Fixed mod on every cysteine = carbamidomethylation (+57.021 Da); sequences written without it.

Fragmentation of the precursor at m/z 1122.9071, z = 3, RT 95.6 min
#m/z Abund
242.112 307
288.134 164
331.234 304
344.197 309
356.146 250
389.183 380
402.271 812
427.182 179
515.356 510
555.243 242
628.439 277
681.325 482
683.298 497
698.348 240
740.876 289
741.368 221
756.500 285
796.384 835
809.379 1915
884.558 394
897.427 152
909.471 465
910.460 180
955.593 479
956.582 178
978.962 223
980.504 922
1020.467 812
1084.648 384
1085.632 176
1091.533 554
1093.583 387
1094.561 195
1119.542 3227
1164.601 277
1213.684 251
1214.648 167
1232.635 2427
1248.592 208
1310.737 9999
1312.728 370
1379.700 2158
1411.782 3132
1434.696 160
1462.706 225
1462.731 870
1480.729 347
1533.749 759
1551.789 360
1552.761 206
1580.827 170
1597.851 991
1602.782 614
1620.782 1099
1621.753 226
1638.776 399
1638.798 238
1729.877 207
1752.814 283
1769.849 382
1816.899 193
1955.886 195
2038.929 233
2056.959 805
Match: SVVEEHQPNVLFTASMWTPEEAQQIIAIAK
Estimated confidence: 99%
Other contenders: n/a
Calculated mass: 3365.6966 Da
Explained intensity: 79%
Cleavages seen: 21 of 29
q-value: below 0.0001
Observed mass: 3365.699 Da
Order not fixed by the main ion series: S1-H6, P8-N9, I28-K30
Identified fragments: 1310.74 y12, 1119.54 b10, 1411.78 y13, 1232.64 b11, 1379.70 b12, 809.38 b7, 1620.78 b15-H2O, 1597.85 y14, 1462.73 b13-H2O, 402.27 y4, 1020.47 b9, 2056.96 b18, 1533.75 b14-H2O, 515.36 y5, 683.30 int. PEEAQQ, 681.33 b6, 955.59 y9, 884.56 y8, 1084.65 y10, 1769.85 b16, 1551.79 b14, 1480.73 b13, 331.23 y3, 740.88 b13(2+), 756.50 y7, 1752.81 b16-NH3, 628.44 y6, 1213.68 y11, 356.15 int. PEE, 555.24 int. PEEAQ, 1638.80 b15, 427.18 int. PEEA, 1580.83 y14-NH3, 288.13 int. WT

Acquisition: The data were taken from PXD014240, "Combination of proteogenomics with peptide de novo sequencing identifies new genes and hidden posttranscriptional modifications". The sample was obtained from Sordaria macrospora. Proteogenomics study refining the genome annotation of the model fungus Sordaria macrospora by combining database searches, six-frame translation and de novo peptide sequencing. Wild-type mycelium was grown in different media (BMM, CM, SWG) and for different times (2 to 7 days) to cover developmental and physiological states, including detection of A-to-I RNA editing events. Recorded for this sample: strain: R19027 (wild type); genotype: wild type; genome: PRJNA391581; material: mycelium; time: 7 days; medium: BMM liquid medium; method: trypsin digestion, pH 8. The protein sample was treated with trypsin for digestion.